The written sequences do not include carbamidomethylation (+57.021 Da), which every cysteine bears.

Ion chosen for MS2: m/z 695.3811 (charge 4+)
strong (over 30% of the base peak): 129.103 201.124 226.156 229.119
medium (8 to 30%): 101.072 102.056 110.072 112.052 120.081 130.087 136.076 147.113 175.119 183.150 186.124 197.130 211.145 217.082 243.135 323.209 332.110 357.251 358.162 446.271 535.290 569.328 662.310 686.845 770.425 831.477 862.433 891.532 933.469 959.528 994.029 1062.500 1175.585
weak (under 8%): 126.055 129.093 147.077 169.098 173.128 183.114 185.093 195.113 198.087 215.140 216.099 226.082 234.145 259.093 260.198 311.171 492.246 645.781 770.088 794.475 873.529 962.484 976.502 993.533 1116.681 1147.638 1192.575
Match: VEELPPKPLEQGDETPKPPKPDPLK
Posterior probability: 0.90
Also possible: -
PTMs: none
Elemental formula: C126H204N30O40
Theoretical neutral mass: 2777.4851 Da
Mass error: +3.7 ppm
Matched intensity: 54%
Observed mass: 2777.495 Da
Order not fixed by the main ion series: V1-E2, P5-K7, P8-T15, P16-K17, P19-K20, P21-D22
Identified fragments:
y1-H2O: 129.103
b2: 229.119
a2: 201.124
y8: 891.532
y3: 357.251
y1: 147.113
internal-PPK: 323.209
internal-PPKPD: 535.290
b3: 358.162
immonium E: 102.056
y1-NH3: 130.087
y21+++ iso1: 770.425
immonium Q: 101.072
y5: 569.328
y8++: 446.271
y10: 1116.681
y21+++: 770.088
y2: 260.198
y18++: 993.533
y7: 794.475
y8-H2O: 873.529

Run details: The sample derives from Homo sapiens. Sample details: strain: HUVEC (primary human umbilical vein endothelial cells); material: endothelial cells; treatment: interleukin 1-beta; extract: nuclear protein fraction; method: label-free DDA, Q Exactive. Enzymatic digestion was performed using trypsin. Fragmentation used: HCD.